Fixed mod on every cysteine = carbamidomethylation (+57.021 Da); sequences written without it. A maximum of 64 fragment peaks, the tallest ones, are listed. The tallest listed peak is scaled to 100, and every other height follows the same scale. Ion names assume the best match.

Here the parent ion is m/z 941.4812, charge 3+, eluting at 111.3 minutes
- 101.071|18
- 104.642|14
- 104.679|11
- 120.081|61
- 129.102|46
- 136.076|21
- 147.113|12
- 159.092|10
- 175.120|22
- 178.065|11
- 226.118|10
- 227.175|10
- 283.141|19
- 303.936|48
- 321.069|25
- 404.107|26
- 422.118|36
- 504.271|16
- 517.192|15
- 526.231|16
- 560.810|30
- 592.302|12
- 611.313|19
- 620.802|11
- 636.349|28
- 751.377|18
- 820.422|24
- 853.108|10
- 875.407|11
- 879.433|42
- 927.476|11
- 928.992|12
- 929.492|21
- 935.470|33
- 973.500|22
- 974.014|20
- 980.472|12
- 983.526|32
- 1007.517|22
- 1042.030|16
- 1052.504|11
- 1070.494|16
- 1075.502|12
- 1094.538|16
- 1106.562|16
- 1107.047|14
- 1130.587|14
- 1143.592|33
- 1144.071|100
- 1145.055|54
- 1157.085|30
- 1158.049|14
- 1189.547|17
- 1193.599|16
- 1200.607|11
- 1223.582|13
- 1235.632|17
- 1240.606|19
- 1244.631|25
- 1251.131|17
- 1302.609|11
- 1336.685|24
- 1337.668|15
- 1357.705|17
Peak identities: 175.12 = y1 | 636.35 = y5 | 751.38 = y6 | 879.43 = y7 | 1007.52 = y8 | 504.27 = y8²⁺ | 560.81 = y9²⁺ | 1235.63 = y10 | 1336.69 = y11 | 820.42 = y14²⁺ | 1042.03 = y18²⁺ | 1106.56 = y19²⁺ | 1157.09 = y20²⁺ | 611.31 = b6 | 1070.49 = b10 | 592.30 = b11²⁺ | 1240.61 = b12 | 620.80 = b12²⁺ | 1223.58 = b12-NH3 | 935.47 = parent-H2O³⁺ | 101.07 = imm. Q | 120.08 = imm. F | 136.08 = imm. Y
Assignment: [Gln->pyro-Glu]-QVGNKTECGLLGFVTDLKQDYQAVR (secure, 99%)
Mods: cyclisation to pyroglutamate on the N-terminus | Elemental formula: C123H196N34O40S | Theoretical neutral mass: 2821.4069 Da | Error: +5.3 ppm | Intensity explained: 38% | Bonds covered: 14 of 24 | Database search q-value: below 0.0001 | Organism: Mus musculus

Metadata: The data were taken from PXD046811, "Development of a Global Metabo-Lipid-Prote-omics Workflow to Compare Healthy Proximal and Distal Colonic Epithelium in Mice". The sample was obtained from Mus musculus. Conditions of this sample: genotype: wild type; health: healthy. enzyme=trypsin. MS2 spectra: HCD, acquired on Q Exactive HF-X.